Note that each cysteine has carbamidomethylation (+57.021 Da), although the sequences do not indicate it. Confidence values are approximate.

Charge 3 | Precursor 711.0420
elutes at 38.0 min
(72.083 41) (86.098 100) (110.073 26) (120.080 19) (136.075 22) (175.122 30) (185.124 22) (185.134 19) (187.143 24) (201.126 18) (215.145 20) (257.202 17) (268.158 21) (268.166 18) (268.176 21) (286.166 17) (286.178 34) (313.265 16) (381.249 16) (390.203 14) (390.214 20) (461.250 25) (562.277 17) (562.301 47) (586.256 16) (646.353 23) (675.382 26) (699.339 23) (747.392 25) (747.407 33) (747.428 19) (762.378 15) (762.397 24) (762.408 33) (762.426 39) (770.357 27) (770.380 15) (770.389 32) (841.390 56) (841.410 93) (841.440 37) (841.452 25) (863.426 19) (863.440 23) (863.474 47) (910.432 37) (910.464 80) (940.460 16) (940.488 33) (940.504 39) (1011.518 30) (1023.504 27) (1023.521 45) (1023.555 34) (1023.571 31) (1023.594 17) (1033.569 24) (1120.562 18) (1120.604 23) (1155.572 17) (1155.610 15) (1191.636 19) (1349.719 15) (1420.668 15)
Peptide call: DRADQLAAVASGLTSLTAGASR, 0.99
PTMs: none | Molecular formula: C87H151N29O33 | Calculated monoisotopic mass: 2130.1029 Da | Precursor error: +0.6 ppm
Annotation:
72.083 → imm V
86.098 → imm L/I
175.122 → y1
390.214 → y4
461.250 → y5
562.301 → y6
586.256 → b5
675.382 → y7
699.339 → b6
762.408 → y8
770.380 → b7
841.410 → b8
863.474 → y9
940.488 → b9
1011.518 → b10
1033.569 → y11
1120.604 → y12
1155.572 → b12
1191.636 → y13
Looks chimeric with: LATILYTAAESLR (2+, m/z 711.40): b3 286.178, y6 646.353, y7 747.407, y8 910.464, y9 1023.555

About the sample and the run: Species: Streptomyces globisporus. Streptomyces isolates from the rhizosphere of wild medicinal plants are screened for novel bioactive compounds, with shotgun proteomics used to support discovery and characterization. Isolates were grown in ISP-4 broth for three days and their intracellular proteins were profiled. Experimental condition: material: mycelium; setting: rhizosphere isolate of wild medicinal plants; medium: ISP-4 broth; time: 3 days growth; extract: intracellular proteins, tryptic digest. Peptides were generated by digestion with trypsin. Spectrometer: TripleTOF 5600.